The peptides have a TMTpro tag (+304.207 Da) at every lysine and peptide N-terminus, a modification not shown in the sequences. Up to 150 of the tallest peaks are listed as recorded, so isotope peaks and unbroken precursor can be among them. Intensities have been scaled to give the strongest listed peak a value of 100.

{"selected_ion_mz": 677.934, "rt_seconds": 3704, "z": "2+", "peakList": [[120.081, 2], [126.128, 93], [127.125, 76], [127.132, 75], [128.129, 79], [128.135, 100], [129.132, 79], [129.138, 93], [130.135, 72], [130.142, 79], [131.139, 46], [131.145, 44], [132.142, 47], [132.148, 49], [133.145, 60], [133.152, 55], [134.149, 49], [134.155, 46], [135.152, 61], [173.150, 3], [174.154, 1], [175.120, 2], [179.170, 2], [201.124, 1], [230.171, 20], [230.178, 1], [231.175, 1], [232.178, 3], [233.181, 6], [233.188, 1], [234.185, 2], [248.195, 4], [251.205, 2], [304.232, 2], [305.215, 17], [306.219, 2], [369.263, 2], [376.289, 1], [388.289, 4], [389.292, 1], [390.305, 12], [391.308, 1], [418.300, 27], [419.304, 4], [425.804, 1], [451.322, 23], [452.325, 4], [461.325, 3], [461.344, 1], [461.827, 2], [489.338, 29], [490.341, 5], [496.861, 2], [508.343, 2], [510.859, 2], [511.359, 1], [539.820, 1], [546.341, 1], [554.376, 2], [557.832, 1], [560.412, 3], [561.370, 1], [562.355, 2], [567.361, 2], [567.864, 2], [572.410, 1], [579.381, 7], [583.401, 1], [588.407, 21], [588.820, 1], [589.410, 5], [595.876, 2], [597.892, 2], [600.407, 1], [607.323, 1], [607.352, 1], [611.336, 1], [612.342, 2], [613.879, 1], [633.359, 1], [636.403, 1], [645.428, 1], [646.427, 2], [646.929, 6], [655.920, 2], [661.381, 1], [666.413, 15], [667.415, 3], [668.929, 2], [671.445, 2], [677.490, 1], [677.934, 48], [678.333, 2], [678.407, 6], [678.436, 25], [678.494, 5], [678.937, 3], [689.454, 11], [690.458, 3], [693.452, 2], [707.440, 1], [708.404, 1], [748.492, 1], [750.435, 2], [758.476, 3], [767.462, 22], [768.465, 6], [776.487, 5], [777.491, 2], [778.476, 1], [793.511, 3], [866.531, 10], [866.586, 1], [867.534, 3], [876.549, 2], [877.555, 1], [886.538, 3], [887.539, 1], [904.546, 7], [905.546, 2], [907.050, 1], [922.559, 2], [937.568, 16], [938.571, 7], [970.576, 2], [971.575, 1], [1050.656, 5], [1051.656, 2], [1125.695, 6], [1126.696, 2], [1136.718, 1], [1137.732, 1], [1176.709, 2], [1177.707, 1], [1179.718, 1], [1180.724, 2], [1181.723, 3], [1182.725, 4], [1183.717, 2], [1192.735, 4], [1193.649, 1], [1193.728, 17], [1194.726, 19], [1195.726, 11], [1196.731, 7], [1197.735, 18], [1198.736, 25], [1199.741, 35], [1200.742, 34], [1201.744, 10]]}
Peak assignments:
m/z 451.32: y1
m/z 579.38: y2
m/z 666.41: y3
m/z 767.46: y4
m/z 866.53: y5
m/z 937.57: y6
m/z 418.30: b1
m/z 489.34: b2
m/z 588.41: b3
m/z 689.45: b4
m/z 776.49: b5
m/z 904.55: b6
m/z 561.37: y2-H2O
m/z 562.36: y2-NH3
m/z 750.44: y4-NH3
m/z 671.45: b4-H2O
m/z 758.48: b5-H2O
m/z 886.54: b6-H2O
m/z 390.31: a1
m/z 461.34: a2
m/z 560.41: a3
m/z 748.49: a5
m/z 876.55: a6
m/z 668.93: prec-H2O++
m/z 677.93: prec++
m/z 201.12: internal-VT
m/z 305.22: tag ion
m/z 126.13: tag reporter
m/z 127.13: tag reporter
m/z 127.13: tag reporter
m/z 128.13: tag reporter
m/z 128.14: tag reporter
m/z 129.13: tag reporter
m/z 129.14: tag reporter
m/z 130.14: tag reporter
m/z 130.14: tag reporter
m/z 131.14: tag reporter
m/z 131.15: tag reporter
m/z 132.14: tag reporter
m/z 132.15: tag reporter
m/z 133.15: tag reporter
m/z 133.15: tag reporter
m/z 134.15: tag reporter
m/z 134.16: tag reporter
m/z 135.15: tag reporter
m/z 306.22: tag ion iso1
m/z 391.31: a1 iso1
m/z 419.30: b1 iso1
m/z 452.33: y1 iso1
m/z 490.34: b2 iso1
m/z 589.41: b3 iso1
m/z 667.42: y3 iso1
m/z 678.44: prec++ iso1
m/z 678.94: prec++ iso2
m/z 690.46: b4 iso1
m/z 768.47: y4 iso1
m/z 777.49: b5 iso1
m/z 867.53: y5 iso1
m/z 877.56: a6 iso1
m/z 887.54: b6-H2O iso1
m/z 905.55: b6 iso1
m/z 938.57: y6 iso1
Best candidate: LAVTSQK
Probability correct: 75%
Lower-ranked matches: IAVTSQK 20%
The I/L forms fit the peaks equally well.
Measured neutral mass: 1353.853 Da

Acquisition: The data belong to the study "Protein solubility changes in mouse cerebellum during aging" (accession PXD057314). The sample was taken from Mus musculus. Enzymatic digestion was performed using trypsin. The mass spectrometer used was Orbitrap Exploris 480, with HCD as the fragmentation method.